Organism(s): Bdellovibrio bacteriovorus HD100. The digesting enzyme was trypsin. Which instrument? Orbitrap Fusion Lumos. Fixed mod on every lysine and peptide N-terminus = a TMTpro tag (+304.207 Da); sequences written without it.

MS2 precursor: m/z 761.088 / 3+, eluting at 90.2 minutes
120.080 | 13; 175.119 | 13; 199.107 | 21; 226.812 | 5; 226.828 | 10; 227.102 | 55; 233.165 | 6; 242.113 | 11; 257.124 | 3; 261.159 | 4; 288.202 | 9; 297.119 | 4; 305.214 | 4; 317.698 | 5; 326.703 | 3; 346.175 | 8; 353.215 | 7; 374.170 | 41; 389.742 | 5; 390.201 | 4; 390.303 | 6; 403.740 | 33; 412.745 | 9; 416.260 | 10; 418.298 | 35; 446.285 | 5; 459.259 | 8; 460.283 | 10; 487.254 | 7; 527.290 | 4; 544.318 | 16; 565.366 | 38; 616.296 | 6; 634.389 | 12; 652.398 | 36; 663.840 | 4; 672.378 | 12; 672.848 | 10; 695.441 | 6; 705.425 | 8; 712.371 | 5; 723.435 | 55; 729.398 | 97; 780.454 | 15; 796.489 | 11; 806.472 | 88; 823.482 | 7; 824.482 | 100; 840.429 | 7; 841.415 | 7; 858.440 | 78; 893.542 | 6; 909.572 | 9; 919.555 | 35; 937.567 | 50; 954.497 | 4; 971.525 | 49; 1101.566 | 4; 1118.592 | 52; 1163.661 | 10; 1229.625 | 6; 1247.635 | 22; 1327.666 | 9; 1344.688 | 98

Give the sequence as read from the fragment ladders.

Precursor m/z 761.088 at 3+ works out to 2280.242 Da neutral mass.

y series, C-terminal end first, starting from the mass of water plus a proton (19.018):
y1 175.119: +156.101 = R
y2 288.202: +113.083 = L/I
y3 416.260: +128.058 = Q
y4 544.318: +128.058 = Q
y5 672.378: +128.060 = Q
y6 729.398: +57.020 = G
y7 858.440: +129.042 = E
y8 971.525: +113.085 = L/I
y9 1118.592: +147.067 = F
y10 1247.635: +129.043 = E
y11 1344.688: +97.053 = P
The whole peptide (MH+) lies 936.56 above the last y ion, matching an open gap

Reading the b ions from the N-terminus, with a proton (1.007) as the start:
b1 418.298: +417.291 = L/I with the terminal +304.21
b2 565.366: +147.068 = F
b3 652.398: +87.032 = S
b4 723.435: +71.037 = A
b5 824.482: +101.047 = T
b6 937.567: +113.085 = L/I
b8 1163.661: +226.094 = tentatively E + P, order unknown

The match is the peptide LFSATLPEFLEGQQQLR. Its calculated mass is 2280.244 Da. Note that the steps do not separate L from I.

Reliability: very high, 99%
Peak assignments:
immonium F 120.08
y1 175.12
int(PE-CO) 199.11
int(PE) 227.10
int(FL-CO) 233.17
int(QQ) 257.12
int(FL) 261.16
y2 288.20
tag ion 305.21
int(PEF) 374.17
int(EFL) 390.20
a1 390.30
y3 416.26
b1 418.30
int(LPEF) 487.25
y4-NH3 527.29
y4 544.32
b2 565.37
int(PEFLE) 616.30
b3-H2O 634.39
b3 652.40
y11-H2O(2+) 663.84
y5 672.38
y11(2+) 672.85
a4 695.44
b4-H2O 705.43
y6-NH3 712.37
b4 723.44
y6 729.40
a5 796.49
b5-H2O 806.47
b5 824.48
y7-H2O 840.43
y7-NH3 841.42
y7 858.44
a6 909.57
b6-H2O 919.56
b6 937.57
y8-NH3 954.50
y8 971.53
y9-NH3 1101.57
y9 1118.59
b8 1163.66
y10-H2O 1229.63
y10 1247.64
y11-NH3 1327.67
y11 1344.69